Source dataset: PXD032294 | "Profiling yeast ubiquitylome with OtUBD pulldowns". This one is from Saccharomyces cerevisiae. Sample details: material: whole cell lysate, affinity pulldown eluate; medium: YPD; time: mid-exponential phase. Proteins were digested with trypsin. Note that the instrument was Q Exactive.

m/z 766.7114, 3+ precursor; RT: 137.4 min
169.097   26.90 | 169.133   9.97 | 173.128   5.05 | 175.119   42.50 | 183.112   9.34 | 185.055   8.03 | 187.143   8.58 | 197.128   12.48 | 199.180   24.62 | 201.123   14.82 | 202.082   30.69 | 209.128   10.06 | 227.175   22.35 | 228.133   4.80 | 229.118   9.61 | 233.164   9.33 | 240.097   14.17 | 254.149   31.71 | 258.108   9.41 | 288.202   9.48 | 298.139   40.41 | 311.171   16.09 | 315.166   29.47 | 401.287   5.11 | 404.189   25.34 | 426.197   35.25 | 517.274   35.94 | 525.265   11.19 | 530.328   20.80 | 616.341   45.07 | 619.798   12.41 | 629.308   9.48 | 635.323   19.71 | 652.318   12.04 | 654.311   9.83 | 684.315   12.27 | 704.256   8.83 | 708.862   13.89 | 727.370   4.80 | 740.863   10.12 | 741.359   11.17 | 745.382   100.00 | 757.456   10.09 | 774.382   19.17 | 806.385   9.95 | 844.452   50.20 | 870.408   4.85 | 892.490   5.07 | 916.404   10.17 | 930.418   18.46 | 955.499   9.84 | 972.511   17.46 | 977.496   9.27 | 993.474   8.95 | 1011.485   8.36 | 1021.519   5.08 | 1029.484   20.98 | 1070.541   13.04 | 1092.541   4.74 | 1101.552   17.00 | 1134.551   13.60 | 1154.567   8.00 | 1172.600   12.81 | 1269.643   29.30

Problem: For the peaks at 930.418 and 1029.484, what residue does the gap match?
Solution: Delta = 99.066; match: valine (V) (residue mass 99.068).

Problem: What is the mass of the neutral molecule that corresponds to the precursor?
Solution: Subtract 1.00728 from the m/z and multiply the result by 3: 2297.112 Da.

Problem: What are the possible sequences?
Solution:
* LLASEDWDVPAEQVEVINDR [confident]

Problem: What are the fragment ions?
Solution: 169.097 is PA internal, 169.133 is VP-CO internal, 175.119 is y1, 197.128 is VP internal, 199.180 is a2, 201.123 is VE-CO internal, 227.175 is b2, 228.133 is QV internal, 229.118 is VE internal, 240.097 is EQ-H2O internal, 258.108 is EQ internal, 298.139 is PAE internal, 404.189 is y3, 426.197 is PAEQ internal, 517.274 is y4, 525.265 is PAEQV internal, 616.341 is y5, 629.308 is b6, 635.323 is y11(2+), 654.311 is PAEQVE internal, 727.370 is y6-H2O, 745.382 is y6, 844.452 is y7, 930.418 is b8, 972.511 is y8, 1011.485 is b9-H2O, 1029.484 is b9, 1101.552 is y9, 1154.567 is y10-H2O, 1172.600 is y10, 1269.643 is y11

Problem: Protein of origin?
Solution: Phosphoacetylglucosamine mutase (PCM1, P38628), residues 240 to 259.

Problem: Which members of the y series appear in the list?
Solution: y1, y3, y4, y5, y6, y7, y8, y9, y10 and y11.